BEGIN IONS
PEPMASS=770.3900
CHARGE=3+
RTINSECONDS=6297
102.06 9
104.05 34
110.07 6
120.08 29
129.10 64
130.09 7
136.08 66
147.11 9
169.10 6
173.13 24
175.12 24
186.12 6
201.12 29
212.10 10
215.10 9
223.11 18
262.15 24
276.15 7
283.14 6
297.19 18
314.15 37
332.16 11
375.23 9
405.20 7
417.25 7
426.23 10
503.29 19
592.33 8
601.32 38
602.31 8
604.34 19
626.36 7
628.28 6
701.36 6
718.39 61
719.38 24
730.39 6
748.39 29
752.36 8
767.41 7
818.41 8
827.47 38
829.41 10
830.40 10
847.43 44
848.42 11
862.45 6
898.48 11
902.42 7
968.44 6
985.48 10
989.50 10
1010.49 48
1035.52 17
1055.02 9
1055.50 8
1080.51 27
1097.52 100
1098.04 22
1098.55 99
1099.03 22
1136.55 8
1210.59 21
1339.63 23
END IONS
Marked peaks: {"immonium E": 102.06, "immonium M": 104.05, "immonium Y": 136.08, "int. PA": 169.10, "a2": 173.13, "y1": 175.12, "b2": 201.12, "int. NP": 212.10, "y2": 262.15, "int. NPA": 283.14, "int. PAK": 297.19, "b3-H2O": 314.15, "b3": 332.16, "y3": 375.23, "int. PAKE": 426.23, "y4": 503.29, "y5": 604.34, "y6-NH3": 701.36, "y6": 718.39, "y14^2": 818.41, "y7-H2O": 829.41, "y7-NH3": 830.40, "y7": 847.43, "y8": 1010.49, "y9-NH3": 1080.51, "y9": 1097.52, "y19^2": 1098.04, "b10": 1098.55, "y10": 1210.59, "y11": 1339.63}
Rank 1: ISMINNPAKEISYENTQISR as its M+1 isotope
Match confidence: 0.40
Not ruled out: ISMIN[+0.9840]NPAKEISYENTQISR, 0.25; ISMINN[+0.9840]PAKEISYENTQISR, 0.20

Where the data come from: This sample is of Homo sapiens origin. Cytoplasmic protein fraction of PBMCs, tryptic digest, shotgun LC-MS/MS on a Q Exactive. Digestion enzyme: trypsin. Fragmentation = HCD.